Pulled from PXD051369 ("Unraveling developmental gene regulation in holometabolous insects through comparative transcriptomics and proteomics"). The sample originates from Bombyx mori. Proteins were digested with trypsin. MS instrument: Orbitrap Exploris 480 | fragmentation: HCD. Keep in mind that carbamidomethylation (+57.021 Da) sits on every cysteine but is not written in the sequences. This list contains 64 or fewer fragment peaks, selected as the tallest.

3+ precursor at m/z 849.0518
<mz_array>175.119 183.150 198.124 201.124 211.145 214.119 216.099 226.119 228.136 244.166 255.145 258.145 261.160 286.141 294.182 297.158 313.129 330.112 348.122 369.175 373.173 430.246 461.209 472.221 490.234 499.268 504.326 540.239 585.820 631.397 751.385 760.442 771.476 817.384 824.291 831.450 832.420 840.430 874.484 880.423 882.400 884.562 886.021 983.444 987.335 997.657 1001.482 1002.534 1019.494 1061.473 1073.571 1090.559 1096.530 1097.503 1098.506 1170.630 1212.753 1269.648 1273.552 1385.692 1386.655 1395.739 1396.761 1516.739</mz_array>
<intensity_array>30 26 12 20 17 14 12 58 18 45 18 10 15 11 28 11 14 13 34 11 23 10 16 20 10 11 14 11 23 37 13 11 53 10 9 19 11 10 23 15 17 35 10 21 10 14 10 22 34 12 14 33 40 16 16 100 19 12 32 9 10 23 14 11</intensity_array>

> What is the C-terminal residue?
Arginine, R.

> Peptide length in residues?
Peptide length = 21 residues.

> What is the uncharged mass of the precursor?
With 1.00728 as the proton mass, (m/z − 1.00728) × 3 = 2544.134 Da.

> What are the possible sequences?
{"QSDADCFYYPQPAQNEPVIFR": 0.99}

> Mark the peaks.
y1 175.119, b2 216.099, QPA internal 297.158, y10++ 585.820, y5 631.397, y6 760.442, b7 824.291, y7 874.484, y8 1002.534, y9 1073.571, y10 1170.630, y12 1395.739

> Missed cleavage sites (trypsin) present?
No, none.

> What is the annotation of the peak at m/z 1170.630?
At m/z 1170.630 the ion is y10, which denotes the last 10 residues (PAQNEPVIFR), charge 1+.

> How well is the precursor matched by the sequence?
The calculated m/z equals 849.0533; accordingly, the error equals -1.7 ppm.

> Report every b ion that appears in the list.
b2 and b7.